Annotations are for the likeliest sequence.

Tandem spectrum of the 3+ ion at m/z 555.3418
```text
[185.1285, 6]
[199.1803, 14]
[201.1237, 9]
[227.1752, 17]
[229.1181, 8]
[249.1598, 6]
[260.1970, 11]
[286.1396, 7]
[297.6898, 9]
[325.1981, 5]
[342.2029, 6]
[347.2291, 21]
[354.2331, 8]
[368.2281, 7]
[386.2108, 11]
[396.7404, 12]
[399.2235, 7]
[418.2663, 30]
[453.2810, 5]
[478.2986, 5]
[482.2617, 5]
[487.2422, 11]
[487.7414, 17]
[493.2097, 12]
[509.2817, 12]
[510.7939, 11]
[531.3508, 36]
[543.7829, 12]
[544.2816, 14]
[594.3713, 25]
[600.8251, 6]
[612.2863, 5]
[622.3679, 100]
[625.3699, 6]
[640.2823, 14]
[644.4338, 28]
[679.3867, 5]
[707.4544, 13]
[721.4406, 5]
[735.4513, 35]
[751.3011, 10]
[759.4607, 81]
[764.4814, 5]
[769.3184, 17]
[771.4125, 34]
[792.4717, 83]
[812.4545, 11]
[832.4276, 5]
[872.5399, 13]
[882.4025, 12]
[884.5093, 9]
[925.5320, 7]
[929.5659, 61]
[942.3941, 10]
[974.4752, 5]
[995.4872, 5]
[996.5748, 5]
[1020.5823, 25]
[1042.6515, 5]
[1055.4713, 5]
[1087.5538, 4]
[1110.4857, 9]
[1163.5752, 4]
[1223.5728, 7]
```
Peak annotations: 260.1970 [y2], 347.2291 [y3], 418.2663 [y4], 531.3508 [y5], 644.4338 [y6], 759.4607 [y7], 872.5399 [y8], 929.5659 [y9], 1042.6515 [y10], 325.1981 [b3], 509.2817 [b5], 622.3679 [b6], 735.4513 [b7], 368.2281 [b7^2+], 792.4717 [b8], 396.7404 [b8^2+], 453.2810 [b9^2+], 1020.5823 [b10], 510.7939 [b10^2+], 201.1237 [y4-NH3^2+], 594.3713 [a6], 707.4544 [a7], 764.4814 [a8], 185.1285 [LA internal], 199.1803 [LL-CO internal], 227.1752 [LL internal], 229.1181 [LD internal], 286.1396 [GLD internal], 342.2029 [LDL internal], 399.2235 [LGLD internal]
First choice: APRPSLLGLDLLASLK, probability 99%
Mods: none | Calculated mass: 1663.0032 Da | Precursor error: +0.2 ppm | Protein match: Pre-mRNA-splicing factor ATP-dependent RNA helicase PRP16 (DHX38, Q92620) | Protein positions: 43-58 | Protein's organism: Homo sapiens | Neutral mass: 1663.004 Da | Residues the ladder does not order: A1-R3, P4-S5, L15-K16

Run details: The sample was obtained from Homo sapiens. Recorded for this sample: run type: fraction series; material: cell lysate tryptic digest; method: 2D SCX-RP UHPLC-MS/MS, long gradients; fraction: SCX 100 mM salt step. Fragmentation technique: HCD.